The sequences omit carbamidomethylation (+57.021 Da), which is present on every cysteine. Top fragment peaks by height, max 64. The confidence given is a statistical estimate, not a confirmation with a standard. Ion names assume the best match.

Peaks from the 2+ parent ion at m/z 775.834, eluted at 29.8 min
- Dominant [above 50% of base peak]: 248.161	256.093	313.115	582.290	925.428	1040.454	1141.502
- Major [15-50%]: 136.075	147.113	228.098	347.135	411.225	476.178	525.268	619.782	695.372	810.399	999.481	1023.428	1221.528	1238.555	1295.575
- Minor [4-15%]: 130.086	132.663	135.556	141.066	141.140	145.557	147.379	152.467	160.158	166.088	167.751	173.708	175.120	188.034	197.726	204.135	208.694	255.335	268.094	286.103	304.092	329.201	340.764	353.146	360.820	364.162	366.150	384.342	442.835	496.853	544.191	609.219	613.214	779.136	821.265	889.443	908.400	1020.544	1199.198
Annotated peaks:
- y1 +K, 147.113
- y2 +T, 248.161
- y3 +Y, 411.225
- y4 +N, 525.268
- y5 +G, 582.290
- y6 +L, 695.372
- y7 +D, 810.399
- y8 +D, 925.428
- y9 +D, 1040.454
- y10 +T, 1141.502
- y11 +P, 1238.555
- y11^2, 619.782
- y12 +G, 1295.575
- b1 +(+26)-N, 141.066
- b2 +D, 256.093
- b3 +G, 313.115
- y1-NH3, 130.086
- y8-NH3, 908.400
- y9-NH3, 1023.428
- y11-NH3, 1221.528
- b6-NH3, 609.219
- a2, 228.098
- PTDDD internal, 544.191
- immonium Y, 136.075
Rank 1: (+26)-NDGPTDDDLGNYTK
Match confidence: 90%
Modifications: an acetaldehyde adduct on the N-terminus; Calculated mass: 1549.6532 Da; Cleavages seen: 13 of 13; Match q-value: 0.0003; From protein: Uncharacterized protein (Fjoh_0601, A5FMD1); Residues: 643-656; Taxon: Flavobacterium johnsoniae; Observed mass: 1549.653 Da; Residues the ladder does not order: none

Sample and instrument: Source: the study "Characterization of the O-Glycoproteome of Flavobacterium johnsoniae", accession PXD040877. The sample analysed here came from Flavobacterium johnsoniae UW101. Sample conditions: strain: UW101; extract: SDS-PAGE gel bands, trypsin digest. Digestion: trypsin. The mass spectrometer used for acquisition was Orbitrap Fusion Lumos.